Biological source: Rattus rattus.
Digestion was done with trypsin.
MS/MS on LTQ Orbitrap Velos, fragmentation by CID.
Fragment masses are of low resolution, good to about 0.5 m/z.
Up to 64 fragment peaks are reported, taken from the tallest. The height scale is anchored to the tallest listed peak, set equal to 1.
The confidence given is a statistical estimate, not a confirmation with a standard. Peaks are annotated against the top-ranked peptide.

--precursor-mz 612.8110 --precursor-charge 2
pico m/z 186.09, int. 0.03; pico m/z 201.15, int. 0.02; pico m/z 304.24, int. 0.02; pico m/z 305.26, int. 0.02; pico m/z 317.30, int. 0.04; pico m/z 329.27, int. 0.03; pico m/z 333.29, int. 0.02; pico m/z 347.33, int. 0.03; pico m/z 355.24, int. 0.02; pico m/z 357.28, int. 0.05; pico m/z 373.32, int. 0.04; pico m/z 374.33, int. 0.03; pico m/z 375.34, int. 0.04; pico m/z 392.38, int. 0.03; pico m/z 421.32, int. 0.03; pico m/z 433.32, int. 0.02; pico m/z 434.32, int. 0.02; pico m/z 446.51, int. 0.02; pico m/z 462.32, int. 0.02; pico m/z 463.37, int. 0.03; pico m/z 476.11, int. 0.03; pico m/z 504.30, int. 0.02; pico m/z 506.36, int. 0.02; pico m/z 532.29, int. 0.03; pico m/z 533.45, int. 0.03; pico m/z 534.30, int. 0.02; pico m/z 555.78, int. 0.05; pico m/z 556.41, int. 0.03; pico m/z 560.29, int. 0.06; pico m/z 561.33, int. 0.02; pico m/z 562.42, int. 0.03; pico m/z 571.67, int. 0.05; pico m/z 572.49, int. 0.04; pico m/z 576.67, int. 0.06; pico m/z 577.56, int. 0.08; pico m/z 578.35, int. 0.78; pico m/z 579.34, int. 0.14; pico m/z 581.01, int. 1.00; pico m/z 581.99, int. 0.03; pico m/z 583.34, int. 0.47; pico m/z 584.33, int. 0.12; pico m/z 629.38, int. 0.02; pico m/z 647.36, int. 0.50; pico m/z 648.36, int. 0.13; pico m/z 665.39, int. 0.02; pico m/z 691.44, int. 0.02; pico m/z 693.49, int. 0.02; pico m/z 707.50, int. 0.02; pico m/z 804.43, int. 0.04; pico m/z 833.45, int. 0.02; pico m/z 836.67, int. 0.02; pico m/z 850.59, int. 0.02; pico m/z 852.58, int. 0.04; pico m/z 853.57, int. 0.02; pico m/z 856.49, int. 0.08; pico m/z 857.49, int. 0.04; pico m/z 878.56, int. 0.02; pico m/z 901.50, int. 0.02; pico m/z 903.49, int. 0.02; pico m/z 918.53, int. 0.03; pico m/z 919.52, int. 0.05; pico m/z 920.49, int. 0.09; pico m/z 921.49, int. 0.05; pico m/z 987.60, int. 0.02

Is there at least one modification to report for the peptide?
Yes, the peptide bears an iTRAQ 8-plex tag on the N-terminus and oxidation on M7.

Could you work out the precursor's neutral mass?
It comes to 1223.607 Da, via (m/z − 1.00728) × 2.

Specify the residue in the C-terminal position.
It is arginine (R).

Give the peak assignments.
y_3 +VM[Oxidation]R at 421.32, y_5 +PE at 647.36, b_1 +[iTRAQ8plex]-S at 392.38, b_2 +A at 463.37, b_3 +D at 578.35, b_5 +PE at 804.43, b_6 +V at 903.49, y_2-NH3 at 305.26, y_4-H2O at 532.29, b_3-H2O at 560.29, b_3-H2O M+1 at 561.33, b_3 M+1 at 579.34, y_5 M+1 at 648.36

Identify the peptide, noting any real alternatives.
* [iTRAQ8plex]-SADPEVM[Oxidation]R	0.98

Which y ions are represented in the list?
y3 and y5.

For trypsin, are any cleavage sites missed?
No missed cleavages.

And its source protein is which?
DNA excision repair protein ERCC-6-like (Ercc6l, D4A0G9, Rattus norvegicus), residues 1212 to 1219.

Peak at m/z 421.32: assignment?
Peak m/z 421.32 -> y_3: the last 3 residues (VMR), charge 1+.